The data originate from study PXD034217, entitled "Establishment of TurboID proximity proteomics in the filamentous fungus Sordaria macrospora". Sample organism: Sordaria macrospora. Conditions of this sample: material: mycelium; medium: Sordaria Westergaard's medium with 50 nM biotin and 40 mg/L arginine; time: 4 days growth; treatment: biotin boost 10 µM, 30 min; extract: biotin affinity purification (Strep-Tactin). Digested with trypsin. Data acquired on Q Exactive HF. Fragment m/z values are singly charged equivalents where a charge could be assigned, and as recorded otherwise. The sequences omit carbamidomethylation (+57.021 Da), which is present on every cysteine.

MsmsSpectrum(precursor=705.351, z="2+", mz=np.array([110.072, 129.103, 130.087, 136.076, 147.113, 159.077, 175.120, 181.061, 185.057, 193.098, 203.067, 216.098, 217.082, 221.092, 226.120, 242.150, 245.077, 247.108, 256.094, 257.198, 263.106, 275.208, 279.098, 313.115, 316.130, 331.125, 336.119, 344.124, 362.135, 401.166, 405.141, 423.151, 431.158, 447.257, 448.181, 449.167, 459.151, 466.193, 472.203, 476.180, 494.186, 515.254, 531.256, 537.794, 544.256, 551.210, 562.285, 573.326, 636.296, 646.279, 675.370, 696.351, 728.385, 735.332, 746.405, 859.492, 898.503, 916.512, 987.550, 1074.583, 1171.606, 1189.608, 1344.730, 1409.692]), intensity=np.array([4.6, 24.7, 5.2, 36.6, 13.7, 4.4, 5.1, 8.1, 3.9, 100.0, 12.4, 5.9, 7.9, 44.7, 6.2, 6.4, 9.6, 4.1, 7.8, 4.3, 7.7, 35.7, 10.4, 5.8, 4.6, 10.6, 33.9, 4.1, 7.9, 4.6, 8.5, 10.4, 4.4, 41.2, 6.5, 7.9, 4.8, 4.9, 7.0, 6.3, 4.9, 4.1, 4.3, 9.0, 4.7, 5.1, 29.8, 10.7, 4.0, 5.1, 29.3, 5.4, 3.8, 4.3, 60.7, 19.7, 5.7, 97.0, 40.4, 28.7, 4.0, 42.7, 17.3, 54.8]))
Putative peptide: GYDSAGLAIDGDKK, 99%
Intensity explained: 84%
Source protein: glutamine--fructose-6-phosphate transaminase (isomerizing) (SMACR_00314, A0A8S9A5X9)
Protein positions: 34-47
Organism: Sordaria macrospora
Stretches of unproven order: G1-Y2, G11-D12
Fragment assignments: 129.103 y1-H2O | 130.087 y1-NH3 | 136.076 Imm-Y | 147.113 y1 | 159.077 int(SA) | 185.057 int(DS-H2O) | 193.098 a2 | 203.067 int(DS) | 216.098 int(SAG) | 221.092 b2 | 242.150 int(AGL) | 257.198 y2-H2O | 275.208 y2 | 279.098 int(YD) | 331.125 int(DSAG) | 336.119 b3 | 401.166 int(IDGD) | 405.141 b4-H2O | 423.151 b4 | 447.257 y4 | 466.193 a5 | 476.180 b5-H2O | 494.186 b5 | 537.794 y11++ | 551.210 b6 | 562.285 y5 | 646.279 b7-H2O | 675.370 y6 | 696.351 precursor-H2O++ | 735.332 b8 | 746.405 y7 | 859.492 y8 | 898.503 y9-H2O | 916.512 y9 | 987.550 y10 | 1074.583 y11 | 1171.606 y12-H2O | 1189.608 y12 | 1409.692 precursor